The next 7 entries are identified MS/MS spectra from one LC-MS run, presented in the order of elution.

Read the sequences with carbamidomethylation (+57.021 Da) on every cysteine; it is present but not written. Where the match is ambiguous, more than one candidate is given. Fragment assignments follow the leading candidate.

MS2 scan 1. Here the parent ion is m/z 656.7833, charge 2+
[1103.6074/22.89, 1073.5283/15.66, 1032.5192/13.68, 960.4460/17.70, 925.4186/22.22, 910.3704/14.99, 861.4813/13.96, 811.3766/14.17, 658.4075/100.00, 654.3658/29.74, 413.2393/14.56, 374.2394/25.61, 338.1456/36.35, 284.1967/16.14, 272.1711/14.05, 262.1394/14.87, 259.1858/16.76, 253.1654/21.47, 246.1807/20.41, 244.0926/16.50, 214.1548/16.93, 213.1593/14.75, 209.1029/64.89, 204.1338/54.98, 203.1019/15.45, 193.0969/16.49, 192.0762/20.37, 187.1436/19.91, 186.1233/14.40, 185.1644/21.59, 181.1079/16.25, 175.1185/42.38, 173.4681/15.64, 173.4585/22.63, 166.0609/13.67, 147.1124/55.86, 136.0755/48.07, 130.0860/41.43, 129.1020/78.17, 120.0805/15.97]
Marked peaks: 147.1124 [y1 +K], 204.1338 [y2 +G], 374.2394 [y4 +GI], 811.3766 [y7 +CNY], 925.4186 [y8 +N], 129.1020 [y1-H2O], 130.0860 [y1-NH3], 186.1233 [y2-H2O], 136.0755 [Imm-Y]
Proposed peptide: GSDQNCNYGIGK
Confidence: fairly high
Could also be: none
Elemental formula: C52H81N17O21S | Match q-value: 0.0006

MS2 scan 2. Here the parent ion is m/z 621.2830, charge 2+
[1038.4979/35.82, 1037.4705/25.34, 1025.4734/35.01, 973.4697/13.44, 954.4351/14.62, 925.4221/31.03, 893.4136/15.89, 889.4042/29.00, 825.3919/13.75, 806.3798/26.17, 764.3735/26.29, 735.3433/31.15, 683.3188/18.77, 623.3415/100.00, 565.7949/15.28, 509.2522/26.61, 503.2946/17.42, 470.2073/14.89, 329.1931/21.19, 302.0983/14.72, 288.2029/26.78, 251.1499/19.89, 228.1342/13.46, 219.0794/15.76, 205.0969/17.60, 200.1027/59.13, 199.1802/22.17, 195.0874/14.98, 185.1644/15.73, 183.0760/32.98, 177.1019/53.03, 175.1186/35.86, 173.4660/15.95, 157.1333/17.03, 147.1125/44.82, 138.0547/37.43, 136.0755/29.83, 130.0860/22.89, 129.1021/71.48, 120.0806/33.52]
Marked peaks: 175.1186 [y1 +R], 288.2029 [y2 +I], 503.2946 [y4 +SQ], 764.3735 [y6 +NM[Oxidation]], 893.4136 [y7 +E], 1037.4705 [y9 +GS], 205.0969 [b2 +GF], 973.4697 [y9-CH4SO], 177.1019 [a2], 120.0806 [Imm-F]
Proposed peptide: GFGSENM[Oxidation]SQIR
Confidence: high
Could also be: none
Elemental formula: C50H80N16O19S | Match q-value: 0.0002

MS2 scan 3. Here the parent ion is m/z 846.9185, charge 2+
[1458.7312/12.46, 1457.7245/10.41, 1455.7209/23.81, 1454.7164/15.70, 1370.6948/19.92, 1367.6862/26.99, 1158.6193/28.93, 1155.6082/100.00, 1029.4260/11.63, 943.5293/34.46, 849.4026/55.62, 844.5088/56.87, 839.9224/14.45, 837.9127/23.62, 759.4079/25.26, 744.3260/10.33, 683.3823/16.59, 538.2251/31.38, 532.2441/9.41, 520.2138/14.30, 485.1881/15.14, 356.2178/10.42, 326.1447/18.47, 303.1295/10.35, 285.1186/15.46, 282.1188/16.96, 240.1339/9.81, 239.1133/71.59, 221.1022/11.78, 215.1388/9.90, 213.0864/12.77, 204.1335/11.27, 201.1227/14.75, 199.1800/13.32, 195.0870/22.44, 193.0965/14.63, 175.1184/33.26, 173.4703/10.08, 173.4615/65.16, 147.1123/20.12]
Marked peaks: 175.1184 [y1 +R], 759.4079 [y8], 943.5293 [y10 +AI], 1155.6082 [y12 +PD], 1367.6862 [y14 +PD], 1454.7164 [y15 +S], 239.1133 [b2 +HT], 326.1447 [b3 +S], 538.2251 [b5 +PD], 221.1022 [b2-H2O], 520.2138 [b5-H2O], 837.9127 [parent-H2O++], 213.0864 [int PD], 1455.7209 [y15 iso1]
Proposed peptide: HTSPDPDAIGSQAGLAR
Confidence: fairly high
Could also be: none
Elemental formula: C70H113N23O26 | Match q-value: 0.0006

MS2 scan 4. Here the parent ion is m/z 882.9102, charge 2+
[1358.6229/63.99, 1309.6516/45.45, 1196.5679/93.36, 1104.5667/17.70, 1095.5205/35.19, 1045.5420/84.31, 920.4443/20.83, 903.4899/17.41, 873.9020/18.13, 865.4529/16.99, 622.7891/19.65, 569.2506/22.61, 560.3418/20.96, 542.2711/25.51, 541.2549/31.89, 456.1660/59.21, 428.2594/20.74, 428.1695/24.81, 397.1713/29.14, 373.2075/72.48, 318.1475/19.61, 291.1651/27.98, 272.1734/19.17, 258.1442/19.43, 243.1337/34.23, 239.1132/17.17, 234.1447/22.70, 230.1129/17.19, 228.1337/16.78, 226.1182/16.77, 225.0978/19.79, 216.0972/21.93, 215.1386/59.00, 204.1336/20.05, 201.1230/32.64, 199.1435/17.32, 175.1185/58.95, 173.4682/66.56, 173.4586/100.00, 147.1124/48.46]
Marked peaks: 175.1185 [y1 +R], 272.1734 [y2 +P], 1095.5205 [y10], 1196.5679 [y11 +T], 1309.6516 [y12 +I], 456.1660 [b4], 569.2506 [b5 +I], 428.1695 [a4], 541.2549 [a5], 873.9020 [parent-H2O++], 216.0972 [int TGG]
Proposed peptide: ACSHITGGGFYENVPR
Confidence: fairly high
Could also be: none
Elemental formula: C76H113N23O24S | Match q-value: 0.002

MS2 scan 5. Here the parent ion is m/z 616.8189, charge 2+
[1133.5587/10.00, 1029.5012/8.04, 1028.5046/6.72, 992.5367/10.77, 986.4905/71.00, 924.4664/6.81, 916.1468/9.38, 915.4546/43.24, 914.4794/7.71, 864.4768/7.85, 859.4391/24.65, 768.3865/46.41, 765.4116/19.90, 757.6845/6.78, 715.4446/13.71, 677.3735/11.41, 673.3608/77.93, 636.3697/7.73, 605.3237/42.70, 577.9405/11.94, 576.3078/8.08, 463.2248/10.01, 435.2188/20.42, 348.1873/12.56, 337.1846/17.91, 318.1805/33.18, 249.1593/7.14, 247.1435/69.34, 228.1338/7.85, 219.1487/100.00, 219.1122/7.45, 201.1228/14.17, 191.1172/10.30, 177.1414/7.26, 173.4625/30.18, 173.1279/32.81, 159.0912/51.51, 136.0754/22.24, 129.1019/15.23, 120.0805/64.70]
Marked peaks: 348.1873 [y4], 435.2188 [y5 +S], 605.3237 [y7 +GL], 768.3865 [y8 +Y], 915.4546 [y9 +F], 986.4905 [y10 +A], 1133.5587 [y11 +F], 247.1435 [b2 +VF], 318.1805 [b3 +A], 1029.5012 [b10], 129.1019 [y1-H2O], 924.4664 [b9-H2O], 219.1487 [a2], 173.1279 [int LS-CO], 191.1172 [int FA-CO], 201.1228 [int LS], 219.1122 [int FA], 120.0805 [Imm-F], 136.0754 [Imm-Y]
Proposed peptide: VFAFYGLSGSGK
Confidence: high
Could also be: none
Elemental formula: C59H85N13O16 | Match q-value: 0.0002
Apparently also in the isolation window: DPKPVVEVQWPLNSSR (3+), giving 463.2248 [y4], 576.3078 [y5], 636.3697 [b6], 673.3608 [y6], 765.4116 [b7], 859.4391 [y7], 864.4768 [b8], 992.5367 [b9]

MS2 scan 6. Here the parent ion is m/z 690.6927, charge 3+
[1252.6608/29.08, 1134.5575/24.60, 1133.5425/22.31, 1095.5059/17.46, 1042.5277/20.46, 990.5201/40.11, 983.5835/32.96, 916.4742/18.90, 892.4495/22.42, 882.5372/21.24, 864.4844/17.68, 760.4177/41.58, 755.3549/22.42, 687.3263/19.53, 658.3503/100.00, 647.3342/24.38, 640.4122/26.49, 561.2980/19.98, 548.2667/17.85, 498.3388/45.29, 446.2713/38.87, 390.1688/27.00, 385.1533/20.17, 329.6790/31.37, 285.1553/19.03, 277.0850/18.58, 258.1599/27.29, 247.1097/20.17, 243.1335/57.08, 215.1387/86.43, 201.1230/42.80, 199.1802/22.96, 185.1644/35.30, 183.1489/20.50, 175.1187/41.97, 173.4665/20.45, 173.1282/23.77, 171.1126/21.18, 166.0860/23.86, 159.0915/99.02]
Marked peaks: 175.1187 [y1 +R], 446.2713 [y4 +AIS], 561.2980 [y5 +D], 658.3503 [y6 +P], 329.6790 [y6++], 1042.5277 [y9 +PTW], 1252.6608 [y11 +PL], 243.1335 [b2 +LE], 215.1387 [a2], 173.1282 [int IS-CO], 201.1230 [int IS], 159.0915 [Imm-W]
Proposed peptide: LEENGFKPLPTWPDAISR
Confidence: fairly high
Could also be: none
Elemental formula: C95H144N24O28 | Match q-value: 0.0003

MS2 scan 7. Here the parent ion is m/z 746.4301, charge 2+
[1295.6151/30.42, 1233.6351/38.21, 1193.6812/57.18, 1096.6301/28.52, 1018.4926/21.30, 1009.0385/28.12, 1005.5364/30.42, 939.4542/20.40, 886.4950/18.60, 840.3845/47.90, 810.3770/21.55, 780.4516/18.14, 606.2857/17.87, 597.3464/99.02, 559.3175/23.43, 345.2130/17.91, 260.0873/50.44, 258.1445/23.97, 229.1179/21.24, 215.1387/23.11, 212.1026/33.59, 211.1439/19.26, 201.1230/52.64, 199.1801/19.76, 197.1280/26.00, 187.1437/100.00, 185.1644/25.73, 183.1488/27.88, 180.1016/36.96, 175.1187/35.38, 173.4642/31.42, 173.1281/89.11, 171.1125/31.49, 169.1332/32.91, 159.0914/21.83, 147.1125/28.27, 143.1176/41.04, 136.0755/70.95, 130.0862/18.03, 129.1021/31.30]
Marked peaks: 175.1187 [y1 +R], 559.3175 [y5], 886.4950 [y8 +DVL], 1096.6301 [y10 +PI], 1193.6812 [y11 +P], 597.3464 [y11++], 171.1125 [b2 +GI], 143.1176 [a2]
Proposed peptide: GIQPPIDVLPSLSR
Confidence: fairly high
Could also be: none
Elemental formula: C67H114N18O20 | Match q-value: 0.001

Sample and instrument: Mouse cecal microbial communities were incubated anaerobically in diluted medium with inulin, either unlabeled or uniformly 13C-labeled, to trace substrate assimilation into proteins by proteomic stable isotope probing. Samples were taken over a 24-hour time course (0–24 h) with biological replicates and analysed by label-free metaproteomics. Cecal microbial cells incubated anaerobically at 37 °C in 10-fold diluted Gifu medium with 4 g/l inulin or U-13C-inulin; proteins trypsin-digested; label-free DDA LC-MS/MS on Orbitrap Fusion. The peptides come from proteins digested with trypsin. Fragmentation was carried out by HCD, with Orbitrap Fusion as the instrument.